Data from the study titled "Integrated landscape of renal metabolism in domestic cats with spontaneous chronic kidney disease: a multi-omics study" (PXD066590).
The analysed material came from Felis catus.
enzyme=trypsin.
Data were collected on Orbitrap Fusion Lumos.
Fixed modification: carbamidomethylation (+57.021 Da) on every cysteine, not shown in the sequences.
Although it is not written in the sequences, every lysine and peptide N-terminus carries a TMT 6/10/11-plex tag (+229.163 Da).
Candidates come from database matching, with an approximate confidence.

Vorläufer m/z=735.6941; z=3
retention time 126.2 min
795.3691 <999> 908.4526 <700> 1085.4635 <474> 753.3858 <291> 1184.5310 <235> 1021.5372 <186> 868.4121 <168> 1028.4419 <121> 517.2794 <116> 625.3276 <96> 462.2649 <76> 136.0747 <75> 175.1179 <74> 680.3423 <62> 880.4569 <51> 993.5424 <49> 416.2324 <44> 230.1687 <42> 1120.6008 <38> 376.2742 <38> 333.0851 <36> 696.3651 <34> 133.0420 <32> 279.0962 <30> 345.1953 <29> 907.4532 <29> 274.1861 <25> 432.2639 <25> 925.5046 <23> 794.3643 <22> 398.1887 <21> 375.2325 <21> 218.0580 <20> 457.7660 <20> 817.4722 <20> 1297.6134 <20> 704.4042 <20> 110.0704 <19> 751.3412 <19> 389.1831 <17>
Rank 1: DATYDLIVGCDGAYSTVR
Estimated probability: 99%
Not ruled out: none close
Modifications: only the fixed ones
Explained intensity: 94%
Bond coverage: 17 of 17
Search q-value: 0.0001
Protein: Kynurenine 3-monooxygenase (KMO, A0ABI7WF44)
Measured neutral mass: 2204.060 Da
Order taken from the database: none
Peak identities: imm C(cam) = 133.0420, imm Y = 136.0747, y1 = 175.1179, internal GC = 218.0580, whole tag = 230.1687, y2 = 274.1861, internal YD = 279.0962, internal GCD = 333.0851, b1 = 345.1953, y3 = 375.2325, b2 = 416.2324, y4 = 462.2649, b3 = 517.2794, y5 = 625.3276, b4 = 680.3423, y6 = 696.3651, y7 = 753.3858, b5 = 795.3691, y8 = 868.4121, a6 = 880.4569, b6 = 908.4526, a7 = 993.5424, b7 = 1021.5372, y9 = 1028.4419, y10 = 1085.4635, b8 = 1120.6008, y11 = 1184.5310, y12 = 1297.6134